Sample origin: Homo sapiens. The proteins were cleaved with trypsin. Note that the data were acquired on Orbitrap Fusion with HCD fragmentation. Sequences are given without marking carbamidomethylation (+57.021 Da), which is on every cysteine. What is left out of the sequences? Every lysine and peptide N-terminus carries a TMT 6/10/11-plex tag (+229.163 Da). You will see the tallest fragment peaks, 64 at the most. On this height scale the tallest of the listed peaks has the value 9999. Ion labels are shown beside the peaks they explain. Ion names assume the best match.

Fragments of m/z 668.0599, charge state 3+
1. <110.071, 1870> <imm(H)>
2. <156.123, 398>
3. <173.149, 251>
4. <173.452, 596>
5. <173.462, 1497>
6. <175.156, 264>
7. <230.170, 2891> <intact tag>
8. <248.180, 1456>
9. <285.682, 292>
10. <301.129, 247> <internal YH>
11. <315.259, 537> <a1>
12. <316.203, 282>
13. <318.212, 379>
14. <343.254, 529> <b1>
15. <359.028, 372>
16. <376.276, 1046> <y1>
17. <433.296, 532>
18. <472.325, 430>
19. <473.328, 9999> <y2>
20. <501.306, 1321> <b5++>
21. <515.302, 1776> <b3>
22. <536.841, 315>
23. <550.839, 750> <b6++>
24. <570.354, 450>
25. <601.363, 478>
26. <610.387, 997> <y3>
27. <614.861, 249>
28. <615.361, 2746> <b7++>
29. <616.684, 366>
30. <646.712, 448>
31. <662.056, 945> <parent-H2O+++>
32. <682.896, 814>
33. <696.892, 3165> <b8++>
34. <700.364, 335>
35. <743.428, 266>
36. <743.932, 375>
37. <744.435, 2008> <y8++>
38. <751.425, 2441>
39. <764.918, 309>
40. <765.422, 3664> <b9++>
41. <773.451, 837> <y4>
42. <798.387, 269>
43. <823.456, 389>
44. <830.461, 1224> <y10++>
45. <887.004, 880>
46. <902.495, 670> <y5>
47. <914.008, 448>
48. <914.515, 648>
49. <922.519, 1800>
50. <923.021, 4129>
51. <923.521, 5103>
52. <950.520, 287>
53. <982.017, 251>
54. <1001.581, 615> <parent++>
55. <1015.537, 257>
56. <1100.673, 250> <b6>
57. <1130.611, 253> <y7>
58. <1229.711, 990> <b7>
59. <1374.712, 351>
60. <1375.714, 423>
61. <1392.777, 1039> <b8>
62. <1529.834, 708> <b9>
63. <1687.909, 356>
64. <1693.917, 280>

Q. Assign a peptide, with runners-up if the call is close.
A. IGDKEVEYHPK 99%

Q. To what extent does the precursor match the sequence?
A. We calculate m/z 668.0574, so the error is +3.7 ppm.

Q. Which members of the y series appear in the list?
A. y1, y2, y3, y4, y5, y7, y8 and y10.

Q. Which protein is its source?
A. Dynein axonemal heavy chain 17 (DNAH17, Q9UFH2), residues 3514 to 3524.

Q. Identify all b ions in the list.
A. b1, b3, b5, b6, b7, b8 and b9.